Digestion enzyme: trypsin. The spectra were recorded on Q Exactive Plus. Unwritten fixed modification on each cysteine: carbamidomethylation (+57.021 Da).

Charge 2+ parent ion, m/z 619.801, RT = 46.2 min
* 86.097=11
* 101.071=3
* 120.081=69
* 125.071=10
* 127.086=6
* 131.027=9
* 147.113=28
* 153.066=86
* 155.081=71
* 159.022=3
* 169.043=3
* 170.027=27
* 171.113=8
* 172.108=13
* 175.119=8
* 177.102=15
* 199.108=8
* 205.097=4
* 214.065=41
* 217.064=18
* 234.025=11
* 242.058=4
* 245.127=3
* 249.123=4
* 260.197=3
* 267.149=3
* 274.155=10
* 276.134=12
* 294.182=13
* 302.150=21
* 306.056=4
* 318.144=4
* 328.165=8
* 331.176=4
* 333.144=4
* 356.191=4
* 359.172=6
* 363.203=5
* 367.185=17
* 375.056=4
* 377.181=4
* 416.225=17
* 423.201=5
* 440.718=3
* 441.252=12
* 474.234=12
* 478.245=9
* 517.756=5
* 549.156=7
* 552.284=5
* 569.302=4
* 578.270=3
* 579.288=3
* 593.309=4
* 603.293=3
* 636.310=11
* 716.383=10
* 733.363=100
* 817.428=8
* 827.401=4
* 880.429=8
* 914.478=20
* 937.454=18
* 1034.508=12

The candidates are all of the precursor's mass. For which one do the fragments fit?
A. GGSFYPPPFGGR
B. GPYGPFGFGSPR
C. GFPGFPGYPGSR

Option: C; peptide: GFPGFPGYPGSR. b and y ions matched to peaks: 1 for A, 4 for B and 15 for C.

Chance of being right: 99%
Peak identities:
- y7, 733.363
- imm(F), 120.081
- b3, 302.150
- y9, 937.454
- y7 2+, 367.185
- y4, 416.225
- a2, 177.102
- y10, 1034.508
- y6, 636.310
- a3, 274.155
- y1, 175.119
- y8, 880.429
- b4, 359.172
- y10 2+, 517.756
- b2, 205.097
- a4, 331.176
- PGY internal, 318.144
- y5, 579.288
- y8 2+, 440.718
- y2-NH3, 245.127
- b6, 603.293